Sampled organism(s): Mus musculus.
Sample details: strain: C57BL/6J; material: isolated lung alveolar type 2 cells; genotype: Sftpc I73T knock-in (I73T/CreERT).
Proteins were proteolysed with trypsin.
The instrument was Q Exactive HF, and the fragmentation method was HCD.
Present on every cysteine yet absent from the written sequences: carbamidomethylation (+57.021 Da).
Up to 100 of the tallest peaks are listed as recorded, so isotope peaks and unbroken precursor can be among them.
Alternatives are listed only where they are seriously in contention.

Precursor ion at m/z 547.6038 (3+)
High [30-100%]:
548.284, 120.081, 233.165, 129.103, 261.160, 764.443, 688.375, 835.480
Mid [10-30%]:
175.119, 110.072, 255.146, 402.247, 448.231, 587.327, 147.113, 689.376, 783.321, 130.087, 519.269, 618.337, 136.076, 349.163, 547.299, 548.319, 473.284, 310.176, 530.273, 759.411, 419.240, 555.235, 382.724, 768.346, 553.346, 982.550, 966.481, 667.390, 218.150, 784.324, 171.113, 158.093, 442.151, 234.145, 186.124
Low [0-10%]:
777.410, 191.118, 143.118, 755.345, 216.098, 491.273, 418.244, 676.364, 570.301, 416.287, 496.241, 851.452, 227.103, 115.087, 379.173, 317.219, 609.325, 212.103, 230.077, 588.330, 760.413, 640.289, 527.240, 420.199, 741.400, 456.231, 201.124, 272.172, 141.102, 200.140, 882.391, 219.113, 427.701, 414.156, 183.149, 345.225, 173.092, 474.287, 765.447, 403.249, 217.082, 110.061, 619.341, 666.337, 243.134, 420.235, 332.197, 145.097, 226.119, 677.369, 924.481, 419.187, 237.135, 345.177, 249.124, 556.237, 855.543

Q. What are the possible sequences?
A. GSCHIGGNVATNAGGLR
Conf.: firm, 99%

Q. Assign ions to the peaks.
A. 688.38 [y(7)], 175.12 [y(1)], 110.07 [immonium H], 402.25 [y(4)], 587.33 [y(6)], 689.38 [y(7) isotope], 783.32 [b(8)], 473.28 [y(5)], 759.41 [y(8)], 555.24 [b(5)], 784.32 [b(8) isotope], 158.09 [y(1)-NH3], 442.15 [b(4)], 570.30 [y(6)-NH3], 588.33 [y(6) isotope], 760.41 [y(8) isotope], 527.24 [a(5)], 741.40 [y(8)-H2O], 882.39 [b(9)], 414.16 [a(4)], 345.23 [y(3)], 474.29 [y(5) isotope], 403.25 [y(4) isotope], 556.24 [b(5) isotope]

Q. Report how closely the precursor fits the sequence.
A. That is an error of +2.9 ppm, since the calculated m/z is 547.6022.

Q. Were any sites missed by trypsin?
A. The peptide contains none.

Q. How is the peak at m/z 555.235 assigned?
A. m/z 555.235, ion b(5), the first 5 residues (GSCHI), charge 1+.